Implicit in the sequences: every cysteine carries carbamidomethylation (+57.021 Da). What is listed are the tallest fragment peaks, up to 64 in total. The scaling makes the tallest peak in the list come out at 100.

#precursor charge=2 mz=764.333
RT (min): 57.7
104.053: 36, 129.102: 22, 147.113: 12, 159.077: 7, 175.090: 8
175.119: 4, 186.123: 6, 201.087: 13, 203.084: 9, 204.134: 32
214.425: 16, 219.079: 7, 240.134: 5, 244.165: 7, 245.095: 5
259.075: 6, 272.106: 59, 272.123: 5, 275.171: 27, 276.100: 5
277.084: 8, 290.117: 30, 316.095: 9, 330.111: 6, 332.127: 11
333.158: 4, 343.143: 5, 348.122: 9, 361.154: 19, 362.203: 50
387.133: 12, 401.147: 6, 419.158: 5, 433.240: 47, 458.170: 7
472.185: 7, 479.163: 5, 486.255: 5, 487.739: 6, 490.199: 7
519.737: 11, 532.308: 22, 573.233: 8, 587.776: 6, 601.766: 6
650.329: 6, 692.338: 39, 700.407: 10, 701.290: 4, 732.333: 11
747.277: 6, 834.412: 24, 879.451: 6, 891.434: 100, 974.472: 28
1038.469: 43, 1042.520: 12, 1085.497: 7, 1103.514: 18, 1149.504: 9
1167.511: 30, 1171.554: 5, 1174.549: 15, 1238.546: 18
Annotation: immonium M (104.053); y1-H2O (129.102); y1 (147.113); b2 (159.077); MA-CO internal (175.090); y2-H2O (186.123); AE internal (201.087); MA internal (203.084); y2 (204.134); SM internal (219.079); EM[Oxidation]-H2O internal (259.075); b3-H2O (272.106); y3 (275.171); M[Oxidation]GA internal (276.100); EM[Oxidation] internal (277.084); b3 (290.117); AEM[Oxidation]-H2O internal (330.111); MAE internal (332.127); a4 (333.158); b4-H2O (343.143); AEM[Oxidation] internal (348.122); b4 (361.154); y4 (362.203); SMAE internal (419.158); y5 (433.240); b5-H2O (472.185); MAEM[Oxidation] internal (479.163); y11-CH4SO²⁺ (487.739); b5 (490.199); y11²⁺ (519.737); y6 (532.308); b6-CH4SO (573.233); y7 (692.338); b8-CH4SO (701.290); precursor-CH4SO²⁺ (732.333); b8-H2O (747.277); y9 (834.412); y10 (891.434); y11-CH4SO (974.472); y11 (1038.469); y12-CH4SO (1103.514); y12-H2O (1149.504); y12 (1167.511); y13-CH4SO (1174.549); y13 (1238.546)
Putative peptide: ASMAEM[Oxidation]GAACVASAGK [0.99]
Theoretical neutral mass: 1526.6527 Da; Bonds covered: 13 of 15; Observed mass: 1526.651 Da

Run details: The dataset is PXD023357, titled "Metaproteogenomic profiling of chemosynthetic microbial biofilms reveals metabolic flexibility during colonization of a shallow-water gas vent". Conditions of this sample: organism: microbial mat metagenome (Epsilon- and Gammaproteobacteria); material: filamentous microbial biofilm; setting: shallow-water marine gas vent, about 3 m depth; extract: total protein, Laemmli buffer and urea, in-gel trypsin digest; method: label-free nanoLC-MS/MS, C18, Q Exactive HF, data-dependent acquisition. enzyme=trypsin.